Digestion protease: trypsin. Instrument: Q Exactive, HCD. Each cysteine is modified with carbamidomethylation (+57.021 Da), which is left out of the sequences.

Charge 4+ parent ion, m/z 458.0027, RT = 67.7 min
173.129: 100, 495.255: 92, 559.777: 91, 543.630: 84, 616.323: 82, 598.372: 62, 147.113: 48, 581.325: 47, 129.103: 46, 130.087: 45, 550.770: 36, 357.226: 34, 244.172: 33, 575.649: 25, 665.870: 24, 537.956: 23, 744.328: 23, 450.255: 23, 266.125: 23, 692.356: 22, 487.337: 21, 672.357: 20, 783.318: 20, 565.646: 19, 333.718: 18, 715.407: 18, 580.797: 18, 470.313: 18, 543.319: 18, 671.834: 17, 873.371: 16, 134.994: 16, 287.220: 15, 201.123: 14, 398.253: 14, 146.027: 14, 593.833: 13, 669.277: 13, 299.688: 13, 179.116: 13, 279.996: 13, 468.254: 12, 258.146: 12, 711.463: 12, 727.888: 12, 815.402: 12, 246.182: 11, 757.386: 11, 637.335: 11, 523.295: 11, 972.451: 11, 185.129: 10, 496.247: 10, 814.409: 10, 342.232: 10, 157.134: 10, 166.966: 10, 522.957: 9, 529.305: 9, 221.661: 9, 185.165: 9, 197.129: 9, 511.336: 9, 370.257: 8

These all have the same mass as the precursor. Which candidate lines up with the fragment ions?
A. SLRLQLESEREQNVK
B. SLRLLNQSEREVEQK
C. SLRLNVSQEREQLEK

(A)

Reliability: almost certain
Fragment annotation: 129.103 y1-H2O, 130.087 y1-NH3, 147.113 y1, 173.129 a2, 179.116 b3^2+, 201.123 b2, 246.182 y2, 299.688 b5^2+, 357.226 b3, 398.253 int. RLQ, 470.313 b4, 495.255 y8^2+, 511.336 int. LRLQ, 543.630 y13^3+, 550.770 y9-H2O^2+, 559.777 y9^2+, 581.325 y14^3+, 598.372 b5, 616.323 y10^2+, 671.834 y11-NH3^2+, 727.888 y12-H2O^2+